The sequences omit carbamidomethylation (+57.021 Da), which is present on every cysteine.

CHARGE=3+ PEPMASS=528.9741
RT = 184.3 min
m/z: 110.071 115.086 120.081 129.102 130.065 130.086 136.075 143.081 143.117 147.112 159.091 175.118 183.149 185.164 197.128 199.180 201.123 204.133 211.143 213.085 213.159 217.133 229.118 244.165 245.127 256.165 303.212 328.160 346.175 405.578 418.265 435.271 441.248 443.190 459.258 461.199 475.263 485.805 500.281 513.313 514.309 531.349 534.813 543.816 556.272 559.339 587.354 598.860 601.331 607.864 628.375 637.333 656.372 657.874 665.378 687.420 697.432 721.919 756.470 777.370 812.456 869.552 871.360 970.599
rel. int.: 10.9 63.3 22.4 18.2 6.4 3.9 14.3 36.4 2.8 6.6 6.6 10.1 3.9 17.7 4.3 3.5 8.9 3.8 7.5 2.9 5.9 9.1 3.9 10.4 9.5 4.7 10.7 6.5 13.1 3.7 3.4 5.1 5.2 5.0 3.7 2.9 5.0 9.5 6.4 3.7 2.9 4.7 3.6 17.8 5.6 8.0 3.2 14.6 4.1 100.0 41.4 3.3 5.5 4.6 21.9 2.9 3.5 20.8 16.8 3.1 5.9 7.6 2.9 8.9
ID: (carb)-VLDPFTIKPLDRK (firm, 99%)
Elemental formula: C73H121N19O20
Error: -1.9 ppm
Share of listed intensity explained: 71%
Protein: Transketolase (TKT, P29401)
Observed mass: 1583.900 Da
Stretches of unproven order: P9-D11
Ions assigned:
- a1, 115.086
- immonium F, 120.081
- y1-H2O, 129.102
- y1-NH3, 130.086
- b1, 143.081
- y1, 147.112
- internal PL-CO, 183.149
- internal LD-CO, 201.123
- internal PL, 211.143
- internal DP, 213.085
- internal PF-CO, 217.133
- internal LD, 229.118
- internal PF, 245.127
- b2, 256.165
- y2, 303.212
- internal PFT, 346.175
- y10^3+, 405.578
- internal PFTI, 459.258
- internal DPFT, 461.199
- y8^2+, 485.805
- y4-H2O, 513.313
- y9^2+, 559.339
- internal PFTIK, 587.354
- y10-H2O^2+, 598.860
- y10^2+, 607.864
- y5, 628.375
- y11-H2O^2+, 656.372
- y11^2+, 665.378
- y12^2+, 721.919
- y6, 756.470
- y7, 869.552
- y8, 970.599

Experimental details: Source organism: Homo sapiens. Conditions of this sample: material: glioblastoma cell line cells. Fragmentation method: HCD.